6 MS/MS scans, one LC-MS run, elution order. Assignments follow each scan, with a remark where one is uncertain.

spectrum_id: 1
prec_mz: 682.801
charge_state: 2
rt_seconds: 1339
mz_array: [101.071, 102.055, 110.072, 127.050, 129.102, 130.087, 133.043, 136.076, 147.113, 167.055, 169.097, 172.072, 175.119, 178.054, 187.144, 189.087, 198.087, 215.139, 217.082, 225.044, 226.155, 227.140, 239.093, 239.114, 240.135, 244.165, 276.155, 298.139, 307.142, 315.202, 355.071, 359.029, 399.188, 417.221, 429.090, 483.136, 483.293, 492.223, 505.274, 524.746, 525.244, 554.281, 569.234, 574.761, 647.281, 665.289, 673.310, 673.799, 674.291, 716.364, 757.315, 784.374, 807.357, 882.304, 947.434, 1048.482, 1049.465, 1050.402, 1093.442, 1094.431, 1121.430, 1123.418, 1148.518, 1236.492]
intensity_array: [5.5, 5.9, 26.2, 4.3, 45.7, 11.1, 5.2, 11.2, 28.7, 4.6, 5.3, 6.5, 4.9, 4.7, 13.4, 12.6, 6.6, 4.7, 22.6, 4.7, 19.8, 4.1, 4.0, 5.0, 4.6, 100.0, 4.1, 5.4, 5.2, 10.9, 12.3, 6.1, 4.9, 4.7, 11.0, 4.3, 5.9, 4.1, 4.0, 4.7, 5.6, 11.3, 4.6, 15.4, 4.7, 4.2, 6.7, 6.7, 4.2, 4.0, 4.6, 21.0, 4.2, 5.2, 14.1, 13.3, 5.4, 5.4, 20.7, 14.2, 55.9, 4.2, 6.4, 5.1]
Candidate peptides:
1) SEEDAQEAPAAPK with a sodium ion in place of a proton (+21.982 Da) (unlocalised)	fairly confident
Assignments: {"244.165": "y2", "1121.430": "b11", "129.102": "y1-H2O", "147.113": "y1", "217.082": "b2", "1093.442": "a11", "226.155": "y2-H2O", "574.761": "y11 2+", "189.087": "a2", "130.087": "y1-NH3", "315.202": "y3", "673.799": "precursor-H2O 2+", "1148.518": "y11", "102.055": "Imm-E", "483.293": "y5", "101.071": "Imm-Q", "298.139": "int. EAP", "1050.402": "b10", "169.097": "int. AP", "882.304": "b8", "240.135": "int. APA", "483.136": "b4", "674.291": "precursor-NH3 2+", "227.140": "y2-NH3"}

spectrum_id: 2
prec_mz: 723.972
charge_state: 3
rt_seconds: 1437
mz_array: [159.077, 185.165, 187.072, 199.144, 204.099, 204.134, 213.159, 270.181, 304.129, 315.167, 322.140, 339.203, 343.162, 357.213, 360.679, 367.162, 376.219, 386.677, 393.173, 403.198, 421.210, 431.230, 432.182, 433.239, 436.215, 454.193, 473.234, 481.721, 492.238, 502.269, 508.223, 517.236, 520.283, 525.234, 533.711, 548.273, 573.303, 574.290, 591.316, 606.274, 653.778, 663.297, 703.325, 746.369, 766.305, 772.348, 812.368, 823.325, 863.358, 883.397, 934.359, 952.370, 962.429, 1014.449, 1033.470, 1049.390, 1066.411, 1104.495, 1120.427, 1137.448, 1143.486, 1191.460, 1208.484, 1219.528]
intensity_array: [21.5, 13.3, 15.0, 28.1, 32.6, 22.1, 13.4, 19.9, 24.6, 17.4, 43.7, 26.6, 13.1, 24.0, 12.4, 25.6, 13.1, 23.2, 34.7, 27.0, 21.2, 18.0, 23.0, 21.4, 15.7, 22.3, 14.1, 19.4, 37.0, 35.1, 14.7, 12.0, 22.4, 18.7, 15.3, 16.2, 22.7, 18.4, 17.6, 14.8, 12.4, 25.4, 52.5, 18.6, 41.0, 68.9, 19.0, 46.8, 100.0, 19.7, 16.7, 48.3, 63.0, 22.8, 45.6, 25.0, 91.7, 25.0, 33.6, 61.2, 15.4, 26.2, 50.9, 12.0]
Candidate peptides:
1) KADGTTEC[Carbamidomethyl]VAANEC[Carbamidomethyl]DD[Carbamidomethyl]TQK	tentative
2) KADGTTEC[Carbamidomethyl]VAANE[Carbamidomethyl]C[Carbamidomethyl]DDTQK	doubtful
3) KADGTTEC[Carbamidomethyl]VAANEC[Carbamidomethyl]D[Carbamidomethyl]DTQK	doubtful
These differ only in where the modification sits.
Assignments (top candidate): {"863.358": "b8", "1066.411": "y8", "962.429": "b9", "1137.448": "y9", "703.325": "b7", "1208.484": "y10", "952.370": "y7", "823.325": "y6", "1033.470": "b10", "1120.427": "y9-NH3", "1191.460": "y10-NH3", "663.297": "y5", "1104.495": "b11", "1049.390": "y8-NH3", "432.182": "b8 2+", "159.077": "int. GT", "481.721": "b9 2+", "574.290": "b6", "315.167": "b3", "934.359": "y7-H2O", "548.273": "y4", "533.711": "y8 2+", "187.072": "int. AD", "508.223": "b10-H2O 2+", "473.234": "b5", "343.162": "b7-H2O 2+", "376.219": "y3", "517.236": "b10 2+"}

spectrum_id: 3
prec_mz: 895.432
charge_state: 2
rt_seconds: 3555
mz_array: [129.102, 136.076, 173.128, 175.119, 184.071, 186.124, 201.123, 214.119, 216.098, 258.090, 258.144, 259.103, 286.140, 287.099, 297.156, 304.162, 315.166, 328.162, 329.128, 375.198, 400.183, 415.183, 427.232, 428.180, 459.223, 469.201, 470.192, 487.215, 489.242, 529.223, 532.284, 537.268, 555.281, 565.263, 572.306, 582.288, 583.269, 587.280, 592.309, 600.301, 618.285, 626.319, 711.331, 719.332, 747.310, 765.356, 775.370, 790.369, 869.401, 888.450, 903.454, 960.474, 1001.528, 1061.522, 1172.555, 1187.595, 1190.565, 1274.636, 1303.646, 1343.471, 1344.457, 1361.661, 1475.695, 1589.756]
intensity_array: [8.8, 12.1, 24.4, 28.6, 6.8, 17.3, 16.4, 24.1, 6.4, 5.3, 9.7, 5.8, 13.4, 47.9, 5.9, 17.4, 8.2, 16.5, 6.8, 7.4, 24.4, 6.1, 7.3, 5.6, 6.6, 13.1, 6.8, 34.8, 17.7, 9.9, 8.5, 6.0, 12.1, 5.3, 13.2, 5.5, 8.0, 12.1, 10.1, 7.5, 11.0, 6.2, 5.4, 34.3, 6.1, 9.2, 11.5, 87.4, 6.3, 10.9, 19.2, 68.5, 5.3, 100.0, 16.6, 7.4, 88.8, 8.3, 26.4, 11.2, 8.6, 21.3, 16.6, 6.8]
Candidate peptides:
1) SLND[Carbamidomethyl]LETGIATENAER	tentative
2) SLND[Carbamidomethyl]LETGLATENAER	tentative
The I/L forms fit the peaks equally well.
Assignments (top candidate): {"1061.522": "y10", "1190.565": "y11", "790.369": "y7", "960.474": "y9", "287.099": "int. ND[Carbamidomethyl]", "487.215": "b4", "719.332": "y6", "175.119": "y1", "1303.646": "y12", "173.128": "a2", "400.183": "int. LND[Carbamidomethyl]", "903.454": "y8", "489.242": "y4", "304.162": "y2", "1172.555": "y11-H2O", "1475.695": "y13", "201.123": "b2", "286.140": "int. D[Carbamidomethyl]L", "572.306": "a5", "469.201": "b4-H2O", "618.285": "y5", "529.223": "int. ND[Carbamidomethyl]LE", "258.144": "int. D[Carbamidomethyl]L-CO", "315.166": "b3", "583.269": "b5-NH3", "600.301": "b5", "375.198": "y3", "470.192": "b4-NH3", "459.223": "a4", "869.401": "b8-H2O", "415.183": "int. D[Carbamidomethyl]LE", "297.156": "b3-H2O", "259.103": "int. ND[Carbamidomethyl]-CO", "582.288": "b5-H2O", "711.331": "b6-H2O"}

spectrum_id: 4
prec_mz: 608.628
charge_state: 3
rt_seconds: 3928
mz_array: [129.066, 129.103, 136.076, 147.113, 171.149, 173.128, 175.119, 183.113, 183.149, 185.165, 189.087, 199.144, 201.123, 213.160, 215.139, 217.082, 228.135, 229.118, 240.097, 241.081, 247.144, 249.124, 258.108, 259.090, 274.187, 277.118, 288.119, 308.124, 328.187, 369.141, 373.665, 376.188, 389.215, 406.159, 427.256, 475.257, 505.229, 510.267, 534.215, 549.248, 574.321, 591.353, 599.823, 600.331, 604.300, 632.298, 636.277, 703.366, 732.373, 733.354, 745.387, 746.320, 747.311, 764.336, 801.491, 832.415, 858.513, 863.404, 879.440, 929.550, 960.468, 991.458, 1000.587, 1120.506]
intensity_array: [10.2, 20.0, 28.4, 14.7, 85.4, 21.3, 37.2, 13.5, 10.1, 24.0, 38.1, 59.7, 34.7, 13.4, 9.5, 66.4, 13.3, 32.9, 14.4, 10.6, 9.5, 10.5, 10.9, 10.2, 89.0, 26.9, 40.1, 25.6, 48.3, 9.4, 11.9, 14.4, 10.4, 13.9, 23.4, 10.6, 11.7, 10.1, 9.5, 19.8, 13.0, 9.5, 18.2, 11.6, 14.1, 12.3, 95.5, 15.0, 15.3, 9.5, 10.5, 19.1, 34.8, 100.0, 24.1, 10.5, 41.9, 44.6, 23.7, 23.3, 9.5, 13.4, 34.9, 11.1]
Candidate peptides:
1) VVEVFEEQVQSC[Carbamidomethyl]DVR selected as M+1	confident
Share of listed intensity explained: 62%; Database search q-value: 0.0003; Residues whose order the peaks leave open: none
Assignments: {"764.336": "y6", "636.277": "y5", "274.187": "y2", "171.149": "a2", "199.144": "b2", "328.187": "b3", "863.404": "y7", "175.119": "y1", "747.311": "y6-NH3", "201.123": "int. VE-CO", "229.118": "int. VE", "277.118": "int. FE", "427.256": "b4", "549.248": "y4", "746.320": "y6-H2O", "703.366": "b6", "240.097": "int. EQ-H2O", "376.188": "int. EVF", "406.159": "int. FEE", "991.458": "y8", "228.135": "int. QV", "574.321": "b5", "373.665": "y6-H2O 2+", "505.229": "int. EVFE", "1120.506": "y9", "258.108": "int. EQ", "241.081": "int. EE-H2O", "475.257": "int. VEVF", "832.415": "b7", "249.124": "int. FE-CO", "389.215": "y3", "259.090": "int. EE", "534.215": "int. FEEQ", "960.468": "b8", "247.144": "int. VF"}

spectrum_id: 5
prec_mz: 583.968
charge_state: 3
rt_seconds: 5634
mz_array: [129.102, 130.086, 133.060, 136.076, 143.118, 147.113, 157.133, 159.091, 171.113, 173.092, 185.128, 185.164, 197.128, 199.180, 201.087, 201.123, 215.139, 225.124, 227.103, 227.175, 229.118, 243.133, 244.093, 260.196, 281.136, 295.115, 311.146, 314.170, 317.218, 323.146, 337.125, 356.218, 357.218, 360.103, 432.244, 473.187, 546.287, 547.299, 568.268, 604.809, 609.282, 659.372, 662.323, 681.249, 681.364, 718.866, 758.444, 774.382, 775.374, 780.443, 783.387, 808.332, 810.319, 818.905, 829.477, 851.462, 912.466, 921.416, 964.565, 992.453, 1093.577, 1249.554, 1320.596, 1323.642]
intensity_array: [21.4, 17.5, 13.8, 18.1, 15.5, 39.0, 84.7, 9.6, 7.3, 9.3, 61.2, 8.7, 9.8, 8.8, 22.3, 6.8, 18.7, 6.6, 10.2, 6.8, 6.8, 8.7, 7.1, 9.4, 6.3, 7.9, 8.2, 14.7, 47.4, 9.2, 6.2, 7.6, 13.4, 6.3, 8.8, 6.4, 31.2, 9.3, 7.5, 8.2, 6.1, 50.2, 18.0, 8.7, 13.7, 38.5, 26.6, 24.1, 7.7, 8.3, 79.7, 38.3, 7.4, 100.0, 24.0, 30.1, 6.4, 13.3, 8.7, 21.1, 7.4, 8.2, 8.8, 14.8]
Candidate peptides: no peptide assigned

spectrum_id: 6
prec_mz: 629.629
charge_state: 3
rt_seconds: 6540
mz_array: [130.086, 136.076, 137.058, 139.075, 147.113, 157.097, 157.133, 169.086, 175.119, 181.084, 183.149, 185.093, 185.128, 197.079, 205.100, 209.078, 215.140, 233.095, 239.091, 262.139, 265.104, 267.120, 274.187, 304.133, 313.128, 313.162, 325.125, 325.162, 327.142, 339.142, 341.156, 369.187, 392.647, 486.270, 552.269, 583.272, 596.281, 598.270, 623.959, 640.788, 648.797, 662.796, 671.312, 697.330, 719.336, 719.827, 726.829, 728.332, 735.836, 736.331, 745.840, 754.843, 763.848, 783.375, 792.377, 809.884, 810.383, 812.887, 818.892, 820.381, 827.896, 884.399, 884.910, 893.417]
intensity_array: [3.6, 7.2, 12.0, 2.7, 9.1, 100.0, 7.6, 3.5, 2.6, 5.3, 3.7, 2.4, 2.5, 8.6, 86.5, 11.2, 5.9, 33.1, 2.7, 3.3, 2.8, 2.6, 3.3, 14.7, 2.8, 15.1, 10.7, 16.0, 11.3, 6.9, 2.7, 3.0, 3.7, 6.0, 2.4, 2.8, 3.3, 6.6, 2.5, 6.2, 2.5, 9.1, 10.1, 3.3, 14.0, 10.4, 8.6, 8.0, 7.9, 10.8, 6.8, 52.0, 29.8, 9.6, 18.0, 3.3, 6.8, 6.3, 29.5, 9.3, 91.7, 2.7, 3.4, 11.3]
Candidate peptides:
1) TMALEAEIASLQESLDK plus a calcium ion in place of two protons (+37.947 Da), site not determined	doubtful
Assignments: {"827.896": "y15 2+", "205.100": "a2", "233.095": "b2", "818.892": "y15-H2O 2+", "792.377": "y14 2+", "304.133": "b3", "893.417": "y16 2+", "736.331": "y13 2+ isotope", "671.312": "y12 2+", "783.375": "y14-H2O 2+", "662.796": "y12-NH3 2+", "147.113": "y1", "726.829": "y13-H2O 2+", "735.836": "y13 2+", "157.133": "int. AL-CO", "130.086": "y1-NH3", "884.910": "y16-NH3 2+", "262.139": "y2", "623.959": "precursor-NH3 3+", "185.128": "int. AL", "552.269": "y15 3+"}

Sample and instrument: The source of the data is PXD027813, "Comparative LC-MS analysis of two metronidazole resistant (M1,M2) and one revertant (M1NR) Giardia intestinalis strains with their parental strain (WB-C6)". The material is from Giardia lamblia ATCC 50803. Sample conditions: material: trophozoite cells; medium: TYI-S-33; strain: WB-C6; genotype: parental, metronidazole sensitive. Enzyme: trypsin. Peptides were fragmented with HCD and the spectra were recorded on Q Exactive Plus.